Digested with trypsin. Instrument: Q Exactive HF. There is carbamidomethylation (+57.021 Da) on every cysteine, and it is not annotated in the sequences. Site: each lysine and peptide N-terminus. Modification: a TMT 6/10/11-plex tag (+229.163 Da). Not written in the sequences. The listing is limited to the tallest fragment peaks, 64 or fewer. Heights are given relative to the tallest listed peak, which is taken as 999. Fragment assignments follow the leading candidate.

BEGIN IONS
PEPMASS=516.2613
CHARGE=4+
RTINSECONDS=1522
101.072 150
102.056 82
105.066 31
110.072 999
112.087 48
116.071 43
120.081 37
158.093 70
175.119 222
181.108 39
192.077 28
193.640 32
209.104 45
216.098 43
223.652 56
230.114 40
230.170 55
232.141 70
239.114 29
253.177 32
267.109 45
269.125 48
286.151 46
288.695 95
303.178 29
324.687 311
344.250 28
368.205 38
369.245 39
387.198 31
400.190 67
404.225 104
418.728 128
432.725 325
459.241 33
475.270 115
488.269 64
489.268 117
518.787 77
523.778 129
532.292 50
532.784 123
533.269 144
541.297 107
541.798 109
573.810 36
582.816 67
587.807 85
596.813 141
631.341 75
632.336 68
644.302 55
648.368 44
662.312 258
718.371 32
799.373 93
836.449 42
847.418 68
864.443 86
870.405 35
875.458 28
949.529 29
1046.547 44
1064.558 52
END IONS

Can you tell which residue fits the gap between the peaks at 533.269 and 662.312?
A residue mass of 129.043, that of glutamate (E), matches the observed gap of 129.043.

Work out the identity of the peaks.
immonium Q 101.072; immonium E 102.056; immonium H 110.072; immonium R-NH3 112.087; immonium F 120.081; y1-NH3+ 158.093; y1+ 175.119; int AH-CO 181.108; b1++ 193.640; int AH 209.104; int SQ 216.098; int TQ 230.114; cleaved tag 230.170; int HE-CO 239.114; int HE 267.109; y2-NH3+ 286.151; y2+ 303.178; b3++ 324.687; b4++ 368.205; y3-NH3+ 387.198; y6++ 400.190; y3+ 404.225; b5++ 432.725; b6++ 489.268; b7-H2O++ 523.778; b7++ 532.784; y4+ 533.269; b8-H2O++ 587.807; b8++ 596.813; b3-NH3+ 631.341; b9++ 632.336; y5-H2O+ 644.302; b3+ 648.368; y5+ 662.312; b4-NH3+ 718.371; y6+ 799.373; a5+ 836.449; b5-NH3+ 847.418; b5+ 864.443; y7+ 870.405; b7-H2O+ 1046.547; b7+ 1064.558

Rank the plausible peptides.
RFDSELSQAHEETQR (0.99)